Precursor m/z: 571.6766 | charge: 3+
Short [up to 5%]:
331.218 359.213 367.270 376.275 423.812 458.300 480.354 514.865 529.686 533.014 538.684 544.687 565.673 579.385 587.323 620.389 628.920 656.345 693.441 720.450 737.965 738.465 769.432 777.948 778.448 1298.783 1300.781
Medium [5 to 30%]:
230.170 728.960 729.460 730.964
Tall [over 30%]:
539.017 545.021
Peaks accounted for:
376.275 → y1
367.270 → y2(2+)
423.812 → y3(2+)
480.354 → y4(2+)
359.213 → b1
587.323 → b3
514.865 → y5-H3PO4(2+)
579.385 → y6-H3PO4(2+)
628.920 → y7-H3PO4(2+)
656.345 → b4-H3PO4
769.432 → b5-H3PO4
620.389 → b7-H3PO4(2+)
331.218 → a1
539.017 → precursor-H3PO4(3+)
565.673 → precursor-H2O(3+)
230.170 → intact tag
Best hit: [TMT6plex]-EVES[Phospho]ILK[TMT6plex]K[TMT6plex]
Confidence: confident, 99%
Modified residues: a TMT 6/10/11-plex tag on the N-terminus, phosphorylation on S4, a TMT 6/10/11-plex tag on K7 and a TMT 6/10/11-plex tag on K8
Elemental formula: C66[13C]12H137N13[15N]3O23P
Theoretical neutral mass: 1712.0094 Da
Matched intensity: 58%
Bond coverage: 6 of 7
Source protein: BCL2/adenovirus E1B 19 kDa protein-interacting protein 3 (Bnip3, O55003)
Position in protein: 98-105
Organism: Mus musculus
Residues whose order the peaks leave open: V2-E3

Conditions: The sample was obtained from Mus musculus. The sample: strain: C57BL/6J; material: quadriceps muscle; extract: TiO2 phosphopeptide enrichment (acetyl-lysine flow-through); sex: female; mixed groups: young, aged, aged + Corylin, pooled reference. Enzymatic digestion was performed using trypsin. MS used: Orbitrap Fusion Lumos.